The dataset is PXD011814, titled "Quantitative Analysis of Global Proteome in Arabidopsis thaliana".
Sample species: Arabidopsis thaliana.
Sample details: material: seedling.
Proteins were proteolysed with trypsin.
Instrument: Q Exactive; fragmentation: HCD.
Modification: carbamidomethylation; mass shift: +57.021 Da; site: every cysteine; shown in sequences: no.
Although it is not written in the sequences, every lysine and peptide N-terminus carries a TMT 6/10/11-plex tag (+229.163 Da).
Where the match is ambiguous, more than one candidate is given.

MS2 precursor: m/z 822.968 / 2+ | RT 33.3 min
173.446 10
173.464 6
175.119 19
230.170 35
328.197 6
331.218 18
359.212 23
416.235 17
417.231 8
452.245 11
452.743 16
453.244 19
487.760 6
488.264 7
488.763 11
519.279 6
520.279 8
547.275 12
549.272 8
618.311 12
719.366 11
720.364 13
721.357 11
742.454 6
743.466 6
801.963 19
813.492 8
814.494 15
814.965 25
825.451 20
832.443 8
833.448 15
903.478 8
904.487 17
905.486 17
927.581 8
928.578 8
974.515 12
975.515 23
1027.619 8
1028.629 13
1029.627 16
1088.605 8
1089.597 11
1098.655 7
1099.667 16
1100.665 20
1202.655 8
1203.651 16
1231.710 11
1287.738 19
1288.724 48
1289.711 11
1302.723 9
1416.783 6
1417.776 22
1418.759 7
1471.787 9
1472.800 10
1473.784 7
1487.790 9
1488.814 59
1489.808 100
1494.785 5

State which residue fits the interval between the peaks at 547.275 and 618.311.
Spacing 71.036 -> alanine (A), residue mass 71.037.

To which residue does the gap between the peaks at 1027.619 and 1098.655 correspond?
The distance between the peaks is 71.036, which fits the residue mass of alanine (A), 71.037.

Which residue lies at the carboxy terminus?
Arginine, R.

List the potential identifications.
EGMATLAALNVLGR
Conf.: 0.99

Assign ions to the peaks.
175.119	y_1
230.170	whole tag
328.197	y_3-NH3
331.218	a_1
359.212	b_1
416.235	b_2
519.279	a_3
547.275	b_3
618.311	b_4
719.366	b_5
742.454	y_7
813.492	y_8
832.443	b_6
903.478	b_7
974.515	b_8
1027.619	y_10
1098.655	y_11

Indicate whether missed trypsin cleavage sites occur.
No.

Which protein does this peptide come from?
Glycerate dehydrogenase HPR, peroxisomal (HPR, Q9C9W5), residues 330 to 343; it is shared, with other genes numbering 2.

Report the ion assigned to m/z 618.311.
m/z 618.311 = b_4; the first 4 residues (EGMA), charge 1+.

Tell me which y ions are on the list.
y1, y7, y8, y10 and y11.